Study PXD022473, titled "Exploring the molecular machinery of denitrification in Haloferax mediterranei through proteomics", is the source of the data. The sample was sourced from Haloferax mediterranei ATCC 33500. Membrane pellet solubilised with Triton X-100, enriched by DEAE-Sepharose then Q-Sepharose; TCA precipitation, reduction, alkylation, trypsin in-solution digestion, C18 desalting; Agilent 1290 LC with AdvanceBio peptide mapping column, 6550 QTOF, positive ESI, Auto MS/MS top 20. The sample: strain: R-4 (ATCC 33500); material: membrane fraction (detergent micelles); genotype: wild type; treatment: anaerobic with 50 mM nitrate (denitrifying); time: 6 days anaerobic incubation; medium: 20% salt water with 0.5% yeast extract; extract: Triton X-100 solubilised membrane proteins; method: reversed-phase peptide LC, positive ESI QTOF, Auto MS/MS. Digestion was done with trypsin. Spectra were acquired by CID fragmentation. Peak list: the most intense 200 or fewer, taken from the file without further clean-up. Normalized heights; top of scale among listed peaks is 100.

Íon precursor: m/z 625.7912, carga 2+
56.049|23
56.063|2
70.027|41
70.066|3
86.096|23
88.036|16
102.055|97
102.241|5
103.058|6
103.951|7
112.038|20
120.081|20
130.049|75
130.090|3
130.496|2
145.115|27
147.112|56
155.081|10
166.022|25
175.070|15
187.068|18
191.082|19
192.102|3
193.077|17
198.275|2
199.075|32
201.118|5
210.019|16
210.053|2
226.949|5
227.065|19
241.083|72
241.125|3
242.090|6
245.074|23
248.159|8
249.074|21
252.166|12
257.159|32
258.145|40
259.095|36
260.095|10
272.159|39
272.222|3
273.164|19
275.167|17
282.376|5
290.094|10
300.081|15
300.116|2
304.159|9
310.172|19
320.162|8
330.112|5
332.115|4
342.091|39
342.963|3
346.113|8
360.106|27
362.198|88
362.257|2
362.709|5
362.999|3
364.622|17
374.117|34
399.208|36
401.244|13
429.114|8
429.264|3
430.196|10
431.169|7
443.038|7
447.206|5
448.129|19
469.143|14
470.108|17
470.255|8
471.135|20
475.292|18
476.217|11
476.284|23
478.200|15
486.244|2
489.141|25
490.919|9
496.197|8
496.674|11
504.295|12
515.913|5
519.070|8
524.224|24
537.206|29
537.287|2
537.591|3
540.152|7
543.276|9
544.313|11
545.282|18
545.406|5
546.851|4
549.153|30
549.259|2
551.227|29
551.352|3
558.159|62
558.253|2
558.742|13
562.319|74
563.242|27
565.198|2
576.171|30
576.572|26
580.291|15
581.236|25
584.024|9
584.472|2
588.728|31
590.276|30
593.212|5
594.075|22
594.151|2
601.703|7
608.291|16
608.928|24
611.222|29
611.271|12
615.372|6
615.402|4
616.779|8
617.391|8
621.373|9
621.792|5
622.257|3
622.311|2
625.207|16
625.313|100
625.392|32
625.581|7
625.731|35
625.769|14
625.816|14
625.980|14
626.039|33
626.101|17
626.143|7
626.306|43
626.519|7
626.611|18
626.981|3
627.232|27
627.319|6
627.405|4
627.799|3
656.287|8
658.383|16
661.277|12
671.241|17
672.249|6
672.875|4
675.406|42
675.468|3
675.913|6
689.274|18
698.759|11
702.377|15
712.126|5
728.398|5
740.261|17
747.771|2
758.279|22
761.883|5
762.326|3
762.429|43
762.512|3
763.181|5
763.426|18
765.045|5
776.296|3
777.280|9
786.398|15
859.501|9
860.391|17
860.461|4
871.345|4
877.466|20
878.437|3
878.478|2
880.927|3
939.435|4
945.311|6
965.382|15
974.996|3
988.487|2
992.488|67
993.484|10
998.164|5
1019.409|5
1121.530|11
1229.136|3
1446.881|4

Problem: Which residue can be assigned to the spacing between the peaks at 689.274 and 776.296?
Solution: Measured gap 87.022 versus residue mass 87.032: a match to serine (S).

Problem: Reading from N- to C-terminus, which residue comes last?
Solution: K, that is, lysine.

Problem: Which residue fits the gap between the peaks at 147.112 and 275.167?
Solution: The gap comes to 128.055. The residue that fits is glutamine (Q), residue mass 128.059.

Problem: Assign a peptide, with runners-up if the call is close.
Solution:
#1 [Acetyl]-SEDDSLSLSQK - confident

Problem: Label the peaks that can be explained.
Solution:
- 86.096: imm L/I
- 102.055: a1
- 103.058: a1 isotope
- 130.049: b1
- 147.112: y1
- 227.065: ED-H2O internal
- 241.083: b2-H2O
- 245.074: ED internal
- 257.159: y2-H2O
- 258.145: y2-NH3
- 259.095: b2
- 275.167: y2
- 362.198: y3
- 374.117: b3
- 471.135: b4-H2O
- 475.292: y4
- 489.141: b4
- 544.313: y5-H2O
- 545.282: y5-NH3
- 558.159: b5-H2O
- 562.319: y5
- 576.171: b5
- 616.779: parent-H2O^2+
- 658.383: y6-NH3
- 671.241: b6-H2O
- 672.249: b6-H2O isotope
- 675.406: y6
- 689.274: b6
- 758.279: b7-H2O
- 762.429: y7
- 763.426: y7 isotope
- 776.296: b7
- 877.466: y8
- 878.478: y8 isotope
- 992.488: y9
- 993.484: y9 isotope
- 1121.530: y10

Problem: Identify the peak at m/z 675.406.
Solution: The identity of the m/z 675.406 peak is y6: the last 6 residues (LSLSQK), charge 1+.

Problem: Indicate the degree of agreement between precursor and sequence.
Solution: m/z calculated: 625.7910. Resulting error: +0.4 ppm.

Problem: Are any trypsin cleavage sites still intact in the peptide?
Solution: No missed cleavages.

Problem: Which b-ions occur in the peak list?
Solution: b1, b2, b3, b4, b5, b6 and b7.